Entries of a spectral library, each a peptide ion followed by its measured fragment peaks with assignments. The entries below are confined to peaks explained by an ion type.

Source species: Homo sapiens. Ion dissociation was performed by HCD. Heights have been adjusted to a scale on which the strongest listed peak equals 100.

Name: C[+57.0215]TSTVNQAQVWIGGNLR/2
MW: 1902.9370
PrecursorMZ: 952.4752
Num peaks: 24
133.043 9 a1
175.118 19 y1
201.123 6 TV internal
234.090 5 a2
244.073 6 b2-H2O
262.084 28 b2
331.105 7 b3-H2O
349.116 9 b3
432.152 50 b4-H2O
516.287 92 y5
531.221 17 b5-H2O
629.371 48 y6
791.327 5 b7
815.451 94 y7
862.373 6 b8
914.522 45 y8
1042.573 51 y9
1089.485 8 b10
1113.621 76 y10
1224.648 7 y11-NH3
1241.673 36 y11
1355.717 100 y12
1454.764 24 y13
1555.827 10 y14
Probability: 0.99

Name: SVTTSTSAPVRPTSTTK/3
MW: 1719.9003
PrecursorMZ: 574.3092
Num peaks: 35
129.102 10 y1-H2O
130.087 14 y1-NH3
141.066 7 SA-H2O internal
147.113 13 y1
159.077 6 SA internal
159.113 100 a2
171.076 2 TS-H2O internal
175.108 12 y3^2+
185.093 7 TT-H2O internal
187.108 37 b2
189.087 4 TS internal
203.103 11 TT internal
248.161 5 y2
270.145 3 b3-H2O
288.156 9 b3
371.192 5 b4-H2O
493.785 16 y9^2+
529.308 6 y10^2+
568.306 6 parent-H2O^3+
568.639 7 parent-NH3^3+
614.338 4 y12-H2O^2+
623.345 21 y12^2+
634.338 5 y6
657.851 2 y13-H2O^2+
666.860 57 y13^2+
708.380 2 y14-H2O^2+
717.385 27 y14^2+
717.887 28 y14^2+ isotope
767.911 85 y15^2+
773.410 2 y7-NH3
986.563 33 y9
1057.604 9 y10
1144.627 10 y11
1245.682 3 y12
1332.710 6 y13
Probability: 0.99

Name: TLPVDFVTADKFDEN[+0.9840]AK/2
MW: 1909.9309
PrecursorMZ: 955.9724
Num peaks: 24
147.113 13 y1
187.144 27 a2
197.129 11 b2-H2O
215.139 11 b2
218.150 32 y2
312.156 39 PVD internal
333.176 9 y3
459.223 23 PVDF internal
462.218 11 y4
558.292 13 PVDFV internal
659.344 5 b12-NH3^2+
750.848 11 y13^2+
839.907 8 y15-H2O^2+
840.408 9 y15-H2O^2+ isotope
848.906 100 y15^2+
852.404 12 y7
967.428 10 y8
1038.480 15 y9
1139.521 46 y10
1238.590 23 y11
1385.654 16 y12
1500.683 19 y13
1599.770 5 y14
1696.800 14 y15
Probability: 0.99